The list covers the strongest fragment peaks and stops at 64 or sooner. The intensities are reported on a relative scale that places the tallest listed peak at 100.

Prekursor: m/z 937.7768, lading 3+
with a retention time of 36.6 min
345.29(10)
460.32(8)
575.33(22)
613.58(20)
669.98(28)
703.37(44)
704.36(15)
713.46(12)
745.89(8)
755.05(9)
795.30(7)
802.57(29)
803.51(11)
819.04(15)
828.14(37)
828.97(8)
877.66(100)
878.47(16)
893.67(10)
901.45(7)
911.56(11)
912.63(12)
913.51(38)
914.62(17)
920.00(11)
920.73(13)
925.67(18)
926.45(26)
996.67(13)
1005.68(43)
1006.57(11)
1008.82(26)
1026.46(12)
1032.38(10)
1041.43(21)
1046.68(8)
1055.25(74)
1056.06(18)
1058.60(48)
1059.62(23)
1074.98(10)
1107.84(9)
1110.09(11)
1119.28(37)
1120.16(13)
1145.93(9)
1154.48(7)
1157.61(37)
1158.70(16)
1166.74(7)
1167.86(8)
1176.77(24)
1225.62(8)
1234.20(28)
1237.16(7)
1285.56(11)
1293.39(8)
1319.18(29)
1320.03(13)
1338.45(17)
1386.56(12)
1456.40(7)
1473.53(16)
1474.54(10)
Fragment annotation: 345.29: y3; 460.32: y4; 575.33: y5; 703.37: y6; 802.57: y7; 1058.60: y9; 1157.61: y10; 1285.56: y11; 1386.56: y12; 893.67: y16++; 913.51: b7; 1026.46: b8; 1154.48: b9; 1225.62: b10; 613.58: b10++; 669.98: b11++; 713.46: b12++; 828.14: b14++; 877.66: b15++; 1005.68: b17++; 1055.25: b18++; 1119.28: b19++; 1176.77: b20++; 1234.20: b21++; 1319.18: b23++; 1041.43: y9-NH3; 819.04: b14-H2O++; 996.67: b17-H2O++; 1110.09: b19-H2O++; 755.05: b13-H2O++ or y20-H2O+++; 704.36: y6 iso1; 803.51: y7 iso1; 914.62: b7 iso1; 1059.62: y9 iso1; 1158.70: y10 iso1
Peptide call: HC(cam)AYEHDIQALSTQVQQVQDDGLR
Confidence: 99%
Formula: C117H183N37O42S
Monoisotopic mass: 2810.3042 Da
Error: +1.6 ppm
Explained intensity: 72%
Bond coverage: 15 of 23
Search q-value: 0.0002
Source protein: Spectrin beta chain, non-erythrocytic 2 (Sptbn2, Q9QWN8)
Residues: 1842-1865

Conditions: Organism of origin: Rattus norvegicus. Sample details: strain: Brown Norway; material: retina. The protein sample was treated with trypsin for digestion. Analysis was carried out on LTQ Orbitrap Velos. The fragment scans are low resolution (about ±0.5 m/z).